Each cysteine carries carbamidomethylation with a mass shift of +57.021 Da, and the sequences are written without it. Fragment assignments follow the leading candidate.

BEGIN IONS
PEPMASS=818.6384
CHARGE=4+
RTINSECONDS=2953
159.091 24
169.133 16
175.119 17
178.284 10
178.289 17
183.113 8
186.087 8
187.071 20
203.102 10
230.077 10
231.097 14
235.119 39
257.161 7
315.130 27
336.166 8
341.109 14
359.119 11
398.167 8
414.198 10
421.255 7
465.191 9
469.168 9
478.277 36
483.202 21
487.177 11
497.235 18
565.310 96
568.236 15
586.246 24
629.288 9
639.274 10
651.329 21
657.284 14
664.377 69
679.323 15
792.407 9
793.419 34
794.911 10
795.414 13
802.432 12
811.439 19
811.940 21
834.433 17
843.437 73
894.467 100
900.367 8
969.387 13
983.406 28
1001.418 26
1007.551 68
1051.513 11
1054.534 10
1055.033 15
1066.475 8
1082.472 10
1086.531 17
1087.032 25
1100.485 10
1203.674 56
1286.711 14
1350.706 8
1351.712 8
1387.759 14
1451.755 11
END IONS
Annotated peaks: 175.12 [y1], 421.26 [y3], 478.28 [y4], 565.31 [y5], 664.38 [y6], 793.42 [y7], 894.47 [y8], 1007.55 [y9], 1203.67 [y11], 1350.71 [y12], 1451.76 [y13], 794.91 [y14(2+)], 843.44 [y15(2+)], 1086.53 [y19(2+)], 230.08 [b3], 359.12 [b4], 487.18 [b5], 586.25 [b6], 657.28 [b7], 900.37 [b10], 1001.42 [b11], 1100.49 [b12], 257.16 [y2-17], 1286.71 [y12-64], 1387.76 [y13-64], 811.44 [y15-64(2+)], 834.43 [y15-18(2+)], 1054.53 [y19-64(2+)], 341.11 [b4-18], 469.17 [b5-18], 568.24 [b6-18], 639.27 [b7-18], 983.41 [b11-18], 1082.47 [b12-18], 629.29 [a7], 186.09 [internal AN], 187.07 [internal GE], 203.10 [internal ET-28], 231.10 [internal ET], 235.12 [internal PH], 315.13 [internal GEQ], 336.17 [internal PHT], 414.20 [internal GEQV], 483.20 [internal PHTM(+15.99)], 679.32 [internal PHTM(+15.99)PV], 159.09 [Imm-W], 795.41 [y14(2+) isotope], 811.94 [y15-64(2+) isotope], 1055.03 [y19-64(2+) isotope], 1087.03 [y19(2+) isotope], 1351.71 [y12 isotope]
Best match: GDGEQVAGGETVANWDPHTM(+15.99)PVITEVSGFVR (prob. 0.99)
Modified residues: oxidation on M20; Error: -0.2 ppm; Share of listed intensity explained: 88%; Observed mass: 3270.524 Da; Order not shown by the fragments: G1-G3, G8-E10, A13-D16, P21-V22, F29-V30

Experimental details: Taxon: Escherichia coli. The study develops and validates false-discovery-rate estimation for protein-protein interactions identified by crosslinking mass spectrometry in E. coli. In this dataset, complexes affinity-purified from E. coli K12 strains with endogenously SPA-tagged RpoB, NusG or YacL were crosslinked with the photoactivatable crosslinker sulfo-SDA. Crosslinked peptides were separated by size exclusion and acquired per fraction in duplicate injections to map the binding site of YacL on RNA polymerase. Sample conditions: run type: fraction series; strain: K12; material: affinity pull-down eluate from cell lysate; genotype: SPA-tagged nusG; treatment: anti-FLAG pull-down, bait NusG; extract: sulfo-SDA crosslinked tryptic peptides, peptide size exclusion fraction; fraction: SEC fraction 06. Peptides were produced with trypsin as the protease. The mass spectrometer used for acquisition was Orbitrap Fusion Lumos.